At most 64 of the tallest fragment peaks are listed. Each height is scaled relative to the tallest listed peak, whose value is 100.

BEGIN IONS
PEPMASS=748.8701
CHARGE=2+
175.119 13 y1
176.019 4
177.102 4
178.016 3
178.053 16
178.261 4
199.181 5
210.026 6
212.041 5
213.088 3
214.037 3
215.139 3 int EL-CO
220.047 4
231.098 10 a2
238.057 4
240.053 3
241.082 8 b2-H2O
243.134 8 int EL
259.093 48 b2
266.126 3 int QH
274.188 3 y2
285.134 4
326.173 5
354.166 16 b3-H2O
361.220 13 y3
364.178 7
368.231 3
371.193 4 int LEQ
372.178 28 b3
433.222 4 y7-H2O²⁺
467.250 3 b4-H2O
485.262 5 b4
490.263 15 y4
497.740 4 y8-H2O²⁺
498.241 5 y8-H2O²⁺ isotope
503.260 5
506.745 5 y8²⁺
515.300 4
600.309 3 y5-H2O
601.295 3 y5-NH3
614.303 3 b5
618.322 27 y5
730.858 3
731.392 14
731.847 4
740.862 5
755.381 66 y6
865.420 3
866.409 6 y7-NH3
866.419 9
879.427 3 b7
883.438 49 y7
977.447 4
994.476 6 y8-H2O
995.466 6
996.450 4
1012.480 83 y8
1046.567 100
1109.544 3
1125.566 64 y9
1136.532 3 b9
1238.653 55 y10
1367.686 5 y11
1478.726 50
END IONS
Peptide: EELLEQHQESVR (secure)
Calculated monoisotopic mass: 1495.7267 Da; Precursor mass error: -0.7 ppm; Share of listed intensity explained: 66%; Bonds covered: 11 of 11; Organism: Mus musculus

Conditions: Sample origin: Mus musculus. Sample details: strain: EGFP-SSC cell line; material: spermatogonial stem cell lysate; treatment: H3S10ph peptide bait; time: 48 h differentiation co-culture; extract: biotin-streptavidin peptide pull-down, on-bead digest. Digestion was done with trypsin. The instrument was Orbitrap Fusion Lumos. Fragment m/z values are singly charged equivalents where a charge could be assigned, and as recorded otherwise.